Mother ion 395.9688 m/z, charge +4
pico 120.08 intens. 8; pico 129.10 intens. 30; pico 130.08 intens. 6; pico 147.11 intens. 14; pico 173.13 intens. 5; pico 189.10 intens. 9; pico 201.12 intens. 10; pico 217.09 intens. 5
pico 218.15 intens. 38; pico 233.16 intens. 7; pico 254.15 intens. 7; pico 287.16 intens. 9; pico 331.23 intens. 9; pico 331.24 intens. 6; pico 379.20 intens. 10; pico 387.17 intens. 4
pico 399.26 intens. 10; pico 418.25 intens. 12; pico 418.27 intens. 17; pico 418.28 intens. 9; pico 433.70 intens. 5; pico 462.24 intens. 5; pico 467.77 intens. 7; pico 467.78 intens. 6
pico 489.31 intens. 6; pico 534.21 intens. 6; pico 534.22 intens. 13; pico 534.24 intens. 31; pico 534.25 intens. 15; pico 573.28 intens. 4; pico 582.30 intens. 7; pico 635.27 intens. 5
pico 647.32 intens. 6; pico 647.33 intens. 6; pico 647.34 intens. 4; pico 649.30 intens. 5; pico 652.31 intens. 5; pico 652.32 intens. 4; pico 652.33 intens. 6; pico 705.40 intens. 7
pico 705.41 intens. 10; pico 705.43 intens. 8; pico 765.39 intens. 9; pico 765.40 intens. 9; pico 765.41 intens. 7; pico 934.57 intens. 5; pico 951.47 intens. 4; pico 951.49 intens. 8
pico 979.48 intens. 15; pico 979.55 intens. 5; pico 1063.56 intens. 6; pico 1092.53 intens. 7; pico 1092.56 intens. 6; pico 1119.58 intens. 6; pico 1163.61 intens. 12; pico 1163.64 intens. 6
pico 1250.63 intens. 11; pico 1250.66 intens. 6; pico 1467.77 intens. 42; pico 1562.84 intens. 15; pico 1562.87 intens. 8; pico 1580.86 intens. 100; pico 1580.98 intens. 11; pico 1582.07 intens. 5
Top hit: LFRDDTKCLASIAK
Probability correct: 99%
Formula: C69H117N19O21S; Calculated mass: 1579.8392 Da; Explained intensity: 53%; Backbone bonds with an ion: 9 of 13; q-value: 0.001; From protein: Serotransferrin (TF, Q29443); Position in protein: 656-669; Organism: Bos taurus; Neutral mass: 1579.846 Da
Explained peaks: {"147.11": "y1", "201.12": "y2-NH3", "218.15": "y2", "233.16": "a2", "331.24": "y3", "399.26": "b3-H2O", "418.27": "y4", "467.77": "y9 2+", "489.31": "y5", "534.24": "int FRDD", "573.28": "b10-H2O 2+", "582.30": "b10 2+", "647.32": "b5", "652.33": "y12-NH3 2+", "705.40": "y7", "934.57": "y9", "951.47": "a8", "979.48": "b8", "1092.56": "b9", "1163.61": "b10", "1250.63": "b11", "1467.77": "y13", "1580.86": "p"}

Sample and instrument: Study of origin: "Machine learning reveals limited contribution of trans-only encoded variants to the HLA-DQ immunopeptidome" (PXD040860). Biological source: Homo sapiens. Conditions of this sample: run type: fraction series; strain: IHW09075; material: HLA-homozygous B lymphoblastoid cells; medium: RPMI with 15% fetal bovine serum and sodium pyruvate; extract: HLA-DQ-bound peptides (SPVL3 antibody affinity eluate); fraction: RP-HPLC fraction 20. Take into account that no protease digestion was applied to these peptides. Instrument for these spectra: TripleTOF 5600.